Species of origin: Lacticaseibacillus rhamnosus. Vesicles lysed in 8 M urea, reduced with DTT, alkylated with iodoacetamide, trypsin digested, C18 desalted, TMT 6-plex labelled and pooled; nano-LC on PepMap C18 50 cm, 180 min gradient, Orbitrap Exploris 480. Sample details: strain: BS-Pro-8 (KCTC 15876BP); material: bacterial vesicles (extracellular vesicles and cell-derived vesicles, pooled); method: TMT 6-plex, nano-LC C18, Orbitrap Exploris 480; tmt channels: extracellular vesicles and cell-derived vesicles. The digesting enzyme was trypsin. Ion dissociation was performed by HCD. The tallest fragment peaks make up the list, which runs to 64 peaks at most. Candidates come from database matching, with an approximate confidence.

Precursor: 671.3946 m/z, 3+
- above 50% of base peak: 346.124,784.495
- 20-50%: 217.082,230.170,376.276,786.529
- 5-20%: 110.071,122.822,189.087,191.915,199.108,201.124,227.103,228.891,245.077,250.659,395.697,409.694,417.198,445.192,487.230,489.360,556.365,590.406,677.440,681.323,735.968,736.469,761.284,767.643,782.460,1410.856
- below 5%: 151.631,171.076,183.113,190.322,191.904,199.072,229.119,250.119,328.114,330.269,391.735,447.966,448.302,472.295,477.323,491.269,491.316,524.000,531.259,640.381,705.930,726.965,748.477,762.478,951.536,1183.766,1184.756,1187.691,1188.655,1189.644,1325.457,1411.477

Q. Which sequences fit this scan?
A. TDEVPEPTK[TMT6plex]PVTIK[TMT6plex], probability 99%

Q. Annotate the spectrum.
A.
mz,ion
784.495,y10^2
346.124,b3
217.082,b2
786.529,y5
230.170,intact tag
376.276,y1
199.108,internal PT
227.103,internal PE
590.406,y3
189.087,a2
556.365,internal PTK[TMT6plex]
736.469,y9^2 M+1
782.460,internal PEPTK[TMT6plex]
245.077,internal DE
445.192,b4
489.360,y2
735.968,y9^2
201.124,internal VT
417.198,a4
328.114,b3-H2O
183.113,internal VT-H2O
229.119,internal EV
199.072,b2-H2O
726.965,y9-H2O^2

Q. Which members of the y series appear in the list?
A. y1, y2, y3, y5, y9 and y10.